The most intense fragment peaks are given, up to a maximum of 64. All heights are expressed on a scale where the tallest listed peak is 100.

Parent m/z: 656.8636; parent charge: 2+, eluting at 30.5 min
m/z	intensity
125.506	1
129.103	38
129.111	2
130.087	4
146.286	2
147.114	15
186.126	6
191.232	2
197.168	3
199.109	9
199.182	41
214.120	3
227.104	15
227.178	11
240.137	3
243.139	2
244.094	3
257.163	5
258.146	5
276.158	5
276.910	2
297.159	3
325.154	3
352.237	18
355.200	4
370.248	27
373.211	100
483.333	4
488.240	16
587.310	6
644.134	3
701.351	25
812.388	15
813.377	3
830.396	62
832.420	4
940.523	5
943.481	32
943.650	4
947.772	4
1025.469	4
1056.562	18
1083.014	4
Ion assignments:
mz,ion
147.114,y1 +K
276.158,y2 +E
373.211,y3 +P
488.240,y4 +D
587.310,y5 +V
701.351,y6 +N
830.396,y7 +E
943.481,y8 +I
1056.562,y9 +L
257.163,b3 +AGK
370.248,b4 +L
483.333,b5 +I
940.523,b9
129.103,y1-H2O
130.087,y1-NH3
258.146,y2-H2O
355.200,y3-H2O
812.388,y7-H2O
813.377,y7-NH3
240.137,b3-NH3
352.237,b4-H2O
186.126,GK internal
199.109,PE-CO internal
199.182,LI-CO internal
214.120,NV internal
227.104,PE internal
227.178,LI internal
244.094,EN internal
Matches:
  AGKLIENVDPEK (very strong)
Error: +7.0 ppm; Species: Homo sapiens; Residues whose order the peaks leave open: A1-K3

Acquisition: Organism of origin: Homo sapiens. For digestion, trypsin was used. MS/MS fragmentation: HCD.